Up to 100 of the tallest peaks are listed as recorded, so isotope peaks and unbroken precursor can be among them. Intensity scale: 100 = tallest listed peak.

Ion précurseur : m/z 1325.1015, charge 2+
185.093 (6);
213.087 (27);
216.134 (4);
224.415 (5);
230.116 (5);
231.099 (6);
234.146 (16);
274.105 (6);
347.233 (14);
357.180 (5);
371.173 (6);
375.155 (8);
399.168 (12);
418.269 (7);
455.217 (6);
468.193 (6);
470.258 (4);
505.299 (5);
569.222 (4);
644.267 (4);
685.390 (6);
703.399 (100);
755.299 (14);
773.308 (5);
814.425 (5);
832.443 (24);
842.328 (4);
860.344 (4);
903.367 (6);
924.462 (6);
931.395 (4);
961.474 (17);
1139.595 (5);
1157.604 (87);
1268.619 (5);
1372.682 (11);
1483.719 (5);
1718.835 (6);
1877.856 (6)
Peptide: SGETPDWSASMQSQPVEEPTSALSK (99%)
Molecular formula: C111H173N29O44S
Theoretical neutral mass: 2648.1912 Da
Mass error: -1.0 ppm
Backbone bonds with an ion: 14 of 24
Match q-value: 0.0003
Observed mass: 2648.188 Da
Peaks accounted for:
PD-CO internal: 185.093
PD internal: 213.087
y2-H2O: 216.134
ET internal: 231.099
y2: 234.146
b3: 274.105
y3: 347.233
PTSA internal: 357.180
b4: 375.155
PDW internal: 399.168
y4: 418.269
PVEE internal: 455.217
y5: 505.299
b6-H2O: 569.222
PDWSAS internal: 644.267
y7-H2O: 685.390
y7: 703.399
b7-H2O: 755.299
b7: 773.308
y8-H2O: 814.425
y8: 832.443
b8-H2O: 842.328
b8: 860.344
b9: 931.395
y9: 961.474
y11-H2O: 1139.595
y11: 1157.604
y12-NH3: 1268.619
y13: 1372.682
y14-NH3: 1483.719
y16: 1718.835

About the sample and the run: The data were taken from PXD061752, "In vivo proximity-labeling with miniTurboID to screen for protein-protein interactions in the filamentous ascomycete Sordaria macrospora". The specimen is from Sordaria macrospora. Sample details: material: mycelium, biotin affinity-enriched proteins; medium: Biomalt maize medium. Proteolysis was carried out with trypsin. For these measurements the instrument was Q Exactive HF. Fragment m/z values are singly charged equivalents where a charge could be assigned, and as recorded otherwise.